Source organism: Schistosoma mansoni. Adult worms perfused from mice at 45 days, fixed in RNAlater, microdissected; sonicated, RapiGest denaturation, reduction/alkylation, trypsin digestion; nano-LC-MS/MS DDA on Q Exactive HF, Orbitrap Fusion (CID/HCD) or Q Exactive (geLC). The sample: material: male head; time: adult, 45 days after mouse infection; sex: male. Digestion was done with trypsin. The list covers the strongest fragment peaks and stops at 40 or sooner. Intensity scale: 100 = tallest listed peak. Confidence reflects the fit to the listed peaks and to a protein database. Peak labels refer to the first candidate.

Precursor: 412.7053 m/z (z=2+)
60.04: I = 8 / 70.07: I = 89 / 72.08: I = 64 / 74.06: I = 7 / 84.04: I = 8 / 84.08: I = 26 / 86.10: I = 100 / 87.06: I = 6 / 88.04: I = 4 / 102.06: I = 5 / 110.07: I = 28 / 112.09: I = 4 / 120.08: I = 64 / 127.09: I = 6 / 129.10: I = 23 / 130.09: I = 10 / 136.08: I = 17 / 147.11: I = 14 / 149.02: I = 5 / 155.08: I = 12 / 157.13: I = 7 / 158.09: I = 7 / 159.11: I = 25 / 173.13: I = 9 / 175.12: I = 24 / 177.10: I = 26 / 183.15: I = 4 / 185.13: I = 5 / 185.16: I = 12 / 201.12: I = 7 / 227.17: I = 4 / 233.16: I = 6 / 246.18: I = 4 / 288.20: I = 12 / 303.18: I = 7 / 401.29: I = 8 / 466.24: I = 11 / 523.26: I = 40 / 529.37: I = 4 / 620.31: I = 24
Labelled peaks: y1 +R (175.12), y3 +AG (303.18), y4 +Y (466.24), y5 +G (523.26), y6 +P (620.31), y1-NH3 (158.09), a2 (177.10), int PG-CO (127.09), int PG (155.08), Imm-P (70.07), Imm-R-NH3 (112.09), Imm-F (120.08), Imm-Y (136.08)
Interpretation: GFPGYAGR
How sure: very high, 99%
Formula: C38H53N11O10; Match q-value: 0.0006; Precursor neutral mass: 823.396 Da